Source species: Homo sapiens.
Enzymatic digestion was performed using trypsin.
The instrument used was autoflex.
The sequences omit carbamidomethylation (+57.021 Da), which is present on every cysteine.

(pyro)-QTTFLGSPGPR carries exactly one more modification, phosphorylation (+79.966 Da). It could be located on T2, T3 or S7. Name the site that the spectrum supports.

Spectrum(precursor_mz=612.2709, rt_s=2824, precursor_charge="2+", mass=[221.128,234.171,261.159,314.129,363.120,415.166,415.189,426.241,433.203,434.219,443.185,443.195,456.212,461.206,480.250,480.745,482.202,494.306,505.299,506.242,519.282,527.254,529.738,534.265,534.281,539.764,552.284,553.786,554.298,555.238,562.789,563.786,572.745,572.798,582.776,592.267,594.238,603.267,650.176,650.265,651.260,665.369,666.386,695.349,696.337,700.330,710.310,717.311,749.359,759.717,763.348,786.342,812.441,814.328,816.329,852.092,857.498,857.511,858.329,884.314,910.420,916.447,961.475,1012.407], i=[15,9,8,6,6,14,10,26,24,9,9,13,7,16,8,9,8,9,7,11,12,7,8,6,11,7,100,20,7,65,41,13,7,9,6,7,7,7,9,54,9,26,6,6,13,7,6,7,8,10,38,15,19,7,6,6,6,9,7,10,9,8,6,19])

Take b4 at 461.206, y6 at 650.265 and y7 at 763.348: this evidence fits S7 and not T3. b4 at 461.206, y6 at 650.265 and y7 at 763.348 can be matched with the modification on S7, but not with it on T2. The modification lies on S7, hence (pyro)-QTTFLGS(ph)PGPR.

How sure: almost certain
Assigned peaks: b3 = 314.129, y4 = 426.241, b4-H2O = 443.195, b4 = 461.206, y9^2 = 506.242, y6-H3PO4 = 552.284, precursor-H2O^2 = 603.267, y6 = 650.265, y7-H3PO4 = 665.369, b7-H3PO4 = 700.330, y7 = 763.348, y8-H3PO4 = 812.441, y8 = 910.420